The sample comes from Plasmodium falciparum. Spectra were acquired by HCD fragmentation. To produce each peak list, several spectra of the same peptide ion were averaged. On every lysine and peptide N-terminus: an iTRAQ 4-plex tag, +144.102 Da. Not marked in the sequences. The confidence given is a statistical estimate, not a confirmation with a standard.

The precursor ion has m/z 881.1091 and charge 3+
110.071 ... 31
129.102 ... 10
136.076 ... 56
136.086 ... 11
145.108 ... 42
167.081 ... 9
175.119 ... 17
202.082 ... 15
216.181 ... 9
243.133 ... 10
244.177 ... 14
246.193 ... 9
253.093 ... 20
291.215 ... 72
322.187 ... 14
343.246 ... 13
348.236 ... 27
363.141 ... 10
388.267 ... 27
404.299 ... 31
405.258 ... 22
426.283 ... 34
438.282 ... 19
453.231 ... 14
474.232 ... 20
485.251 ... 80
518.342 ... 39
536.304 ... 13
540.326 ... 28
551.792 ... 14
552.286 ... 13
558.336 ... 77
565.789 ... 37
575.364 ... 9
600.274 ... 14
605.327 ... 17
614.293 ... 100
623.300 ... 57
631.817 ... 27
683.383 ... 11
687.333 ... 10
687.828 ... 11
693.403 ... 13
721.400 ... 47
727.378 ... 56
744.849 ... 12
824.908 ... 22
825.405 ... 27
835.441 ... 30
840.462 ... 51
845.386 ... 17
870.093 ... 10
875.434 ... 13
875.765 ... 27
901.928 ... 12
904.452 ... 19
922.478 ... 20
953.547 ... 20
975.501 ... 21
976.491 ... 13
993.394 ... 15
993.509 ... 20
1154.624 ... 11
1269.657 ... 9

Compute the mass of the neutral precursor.
2640.305 Da [(m/z − 1.00728) × 3].

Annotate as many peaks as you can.
175.12 y1 +R, 322.19 y2 +F, 485.25 y3 +Y, 614.29 y4 +E, 727.38 y5 +I, 840.46 y6 +L, 953.55 y7 +L, 1154.62 y9 +SN, 824.91 y13 2+, 244.18 b1 +V, 343.25 b2 +V, 558.34 b4 +TN, 721.40 b5 +Y, 835.44 b6 +N, 922.48 b7 +S, 993.51 b8 +A, 565.79 b9 2+ +H, 623.30 b10 2+ +D, 687.33 b11 2+ +Q, 426.28 b3-H2O, 540.33 b4-H2O, 975.50 b8-H2O, 976.49 b8-NH3, 216.18 a1, 693.40 a5, 875.43 parent-NH3 3+, 202.08 int NS, 243.13 int IE, 253.09 int HD, 110.07 imm H, 136.08 imm Y, 145.11 whole tag, 687.83 b11 2+ isotope, 825.41 y13 2+ isotope, 875.77 parent-NH3 3+ isotope

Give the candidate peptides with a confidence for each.
VVTNYNSAHDQNSNLLIEYFR, firm

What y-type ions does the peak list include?
y1, y2, y3, y4, y5, y6, y7, y9 and y13.